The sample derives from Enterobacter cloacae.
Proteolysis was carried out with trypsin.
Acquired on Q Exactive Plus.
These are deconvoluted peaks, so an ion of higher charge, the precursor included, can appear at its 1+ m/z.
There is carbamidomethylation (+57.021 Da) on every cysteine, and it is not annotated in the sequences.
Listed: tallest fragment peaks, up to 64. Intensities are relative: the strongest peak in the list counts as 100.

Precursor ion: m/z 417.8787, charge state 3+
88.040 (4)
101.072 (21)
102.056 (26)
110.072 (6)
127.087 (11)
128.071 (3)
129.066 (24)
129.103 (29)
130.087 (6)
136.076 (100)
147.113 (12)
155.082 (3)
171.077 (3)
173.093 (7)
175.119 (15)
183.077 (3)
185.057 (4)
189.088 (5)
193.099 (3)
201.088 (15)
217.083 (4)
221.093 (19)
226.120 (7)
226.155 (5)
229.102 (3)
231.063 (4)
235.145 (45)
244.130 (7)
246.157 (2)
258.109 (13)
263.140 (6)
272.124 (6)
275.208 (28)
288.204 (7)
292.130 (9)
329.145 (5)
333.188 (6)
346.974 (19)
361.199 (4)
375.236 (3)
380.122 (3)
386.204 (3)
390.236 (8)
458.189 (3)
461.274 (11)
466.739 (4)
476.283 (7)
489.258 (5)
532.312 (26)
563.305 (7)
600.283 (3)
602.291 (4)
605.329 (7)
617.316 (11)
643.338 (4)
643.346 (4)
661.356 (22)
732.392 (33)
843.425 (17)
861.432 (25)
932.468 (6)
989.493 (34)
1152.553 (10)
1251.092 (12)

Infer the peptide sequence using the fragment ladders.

The precursor m/z of 417.8787 at charge 3+ translates to a neutral mass of 1250.614 Da.

y ions in order from the C-terminus, measured from water plus a proton (19.018):
y1 147.113: +128.095 = K
y2 275.208: +128.095 = K
y3 390.236: +115.028 = D
y4 461.274: +71.038 = A
y5 532.312: +71.038 = A
y6 661.356: +129.044 = E
y7 732.392: +71.036 = A
y8 861.432: +129.040 = E
y9 932.468: +71.036 = A
y10 989.493: +57.025 = G
y11 1152.553: +163.060 = Y
Delta mass, final y ion to intact peptide (MH+): 99.07 = V

VYGAEAEAADKK, calculated mass 1250.614 Da, is the peptide that was matched.

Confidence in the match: 0.99
Ions assigned: imm D at 88.040 | internal GA-CO at 101.072 | imm E at 102.056 | internal GA at 129.066 | y1-H2O+ at 129.103 | y1-NH3+ at 130.087 | imm Y at 136.076 | y1+ at 147.113 | internal AE-CO at 173.093 | internal AE-H2O at 183.077 | internal YG-CO at 193.099 | internal AE at 201.088 | internal YG at 221.093 | a2+ at 235.145 | internal DK at 244.130 | internal GAE at 258.109 | b2+ at 263.140 | internal AEA at 272.124 | y2+ at 275.208 | internal YGA at 292.130 | internal GAEA at 329.145 | internal AADK at 386.204 | y3+ at 390.236 | y4+ at 461.274 | y9++ at 466.739 | y5+ at 532.312 | y6-H2O+ at 643.338 | y6+ at 661.356 | y7+ at 732.392 | y8-H2O+ at 843.425 | y8+ at 861.432 | y9+ at 932.468 | y10+ at 989.493 | y11+ at 1152.553